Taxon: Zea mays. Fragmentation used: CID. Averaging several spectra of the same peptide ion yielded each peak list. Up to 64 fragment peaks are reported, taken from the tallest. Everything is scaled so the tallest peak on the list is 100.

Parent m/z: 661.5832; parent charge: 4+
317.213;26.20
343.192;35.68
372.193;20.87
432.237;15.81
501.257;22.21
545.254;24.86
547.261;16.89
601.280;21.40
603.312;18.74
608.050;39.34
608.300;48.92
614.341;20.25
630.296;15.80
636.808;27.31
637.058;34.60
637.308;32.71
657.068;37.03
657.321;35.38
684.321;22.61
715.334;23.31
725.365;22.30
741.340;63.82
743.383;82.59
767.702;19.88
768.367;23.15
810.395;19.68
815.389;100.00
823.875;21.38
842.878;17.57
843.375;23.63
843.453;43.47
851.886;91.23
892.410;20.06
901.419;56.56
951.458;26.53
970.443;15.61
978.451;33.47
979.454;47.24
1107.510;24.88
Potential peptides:
* VDKGTIEVVGTDKETTTQGHDDLGK [secure]
PTMs: none
Explained intensity: 71%
Source protein: Fructose-bisphosphate aldolase, cytoplasmic isozyme (P08440)
Location: 104-128
Order not shown by the fragments: G4-T5, G10-D12, K13-T16, T17-Q18, L23-K25
Fragment matches: 851.89 is y16++, 743.38 is b7, 741.34 is y7, 901.42 is y17++, 608.30 is y23++++ 13C, 608.05 is y23++++, 657.07 is prec-H2O++++, 343.19 is b3, 657.32 is prec-NH3++++, 637.06 is y24++++ 13C, 637.31 is y24++++ 13C2, 636.81 is y24++++, 317.21 is y3, 843.38 is y16-NH3++, 715.33 is y13++, 684.32 is y6, 725.37 is b7-H2O, 501.26 is b5, 601.28 is y17+++, 372.19 is b7++, 614.34 is b6, 892.41 is y17-H2O++, 767.70 is y22+++, 810.40 is y23+++, 842.88 is y16-H2O++, 547.26 is y5, 432.24 is y4, 970.44 is y9